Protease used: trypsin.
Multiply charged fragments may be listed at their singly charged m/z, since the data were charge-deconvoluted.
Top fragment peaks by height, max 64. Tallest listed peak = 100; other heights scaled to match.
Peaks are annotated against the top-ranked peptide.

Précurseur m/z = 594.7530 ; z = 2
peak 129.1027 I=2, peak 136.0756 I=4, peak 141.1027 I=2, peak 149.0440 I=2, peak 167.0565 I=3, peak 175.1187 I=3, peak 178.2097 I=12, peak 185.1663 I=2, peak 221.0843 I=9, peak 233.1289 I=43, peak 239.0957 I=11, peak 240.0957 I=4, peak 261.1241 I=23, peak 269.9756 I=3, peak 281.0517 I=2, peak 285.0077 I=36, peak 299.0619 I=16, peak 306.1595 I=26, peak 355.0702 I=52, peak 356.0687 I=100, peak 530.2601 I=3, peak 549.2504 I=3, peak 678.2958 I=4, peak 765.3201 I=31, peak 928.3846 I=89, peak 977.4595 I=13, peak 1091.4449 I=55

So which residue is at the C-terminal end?
R, that is, arginine.

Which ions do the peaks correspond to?
136.0756	immonium Y
175.1187	y1+
233.1289	a2+
261.1241	b2+
306.1595	y2+
549.2504	y4+
678.2958	y5+
765.3201	y6+
928.3846	y7+
1091.4449	y8+

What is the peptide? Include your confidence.
  PYYSEQDMR	very strong, 99%

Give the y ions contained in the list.
y1, y2, y4, y5, y6, y7 and y8.

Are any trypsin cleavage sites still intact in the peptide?
Zero missed sites.

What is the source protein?
Vacuolar protein sorting-associated protein 37A (LOC113498774, A0A7E5W256, Trichoplusia ni), residues 5 to 13.

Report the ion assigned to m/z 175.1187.
Peak m/z 175.1187 -> y1+: the last residue (R), charge 1+.